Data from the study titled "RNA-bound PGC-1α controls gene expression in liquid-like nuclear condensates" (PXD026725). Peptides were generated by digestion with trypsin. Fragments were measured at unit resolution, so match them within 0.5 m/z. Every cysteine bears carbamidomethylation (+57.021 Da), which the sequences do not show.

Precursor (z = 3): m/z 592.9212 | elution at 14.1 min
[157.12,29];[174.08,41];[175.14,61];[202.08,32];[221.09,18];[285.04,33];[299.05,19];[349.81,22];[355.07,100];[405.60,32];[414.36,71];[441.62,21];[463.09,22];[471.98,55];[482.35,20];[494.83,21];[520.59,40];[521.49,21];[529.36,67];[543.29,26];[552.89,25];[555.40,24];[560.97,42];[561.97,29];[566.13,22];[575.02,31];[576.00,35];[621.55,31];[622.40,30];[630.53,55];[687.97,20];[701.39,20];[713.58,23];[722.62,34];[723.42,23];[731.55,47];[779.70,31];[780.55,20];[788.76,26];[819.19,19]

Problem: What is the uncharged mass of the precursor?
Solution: That works out to 1775.742 Da: (m/z − 1.00728) × 3.

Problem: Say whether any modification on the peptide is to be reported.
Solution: No modification to report.

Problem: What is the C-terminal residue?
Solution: Arginine (R)

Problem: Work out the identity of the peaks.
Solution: y6++ 414.36, y8++ 529.36, y1 175.14, y7++ 471.98, y10++ 630.53, y12++ 731.55, a2 174.08, b2 202.08, y1-H2O 157.12, y13++ 788.76, y5++ 349.81, y11++ 687.97, b3-NH3 299.05

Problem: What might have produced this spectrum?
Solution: NSNSDSDDDERPNRR (confidence 99%)

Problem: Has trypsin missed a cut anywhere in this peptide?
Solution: Missed cleavages: 1; C-terminal to R14.

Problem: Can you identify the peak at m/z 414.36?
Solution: The peak at m/z 414.36 is y6++: the last 6 residues (ERPNRR), charge 2+.

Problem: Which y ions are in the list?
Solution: y1, y5, y6, y7, y8, y10, y11, y12 and y13.

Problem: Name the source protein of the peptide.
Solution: RNA polymerase-associated protein CTR9 homolog (Ctr9, Q62018), residues 1036 to 1050.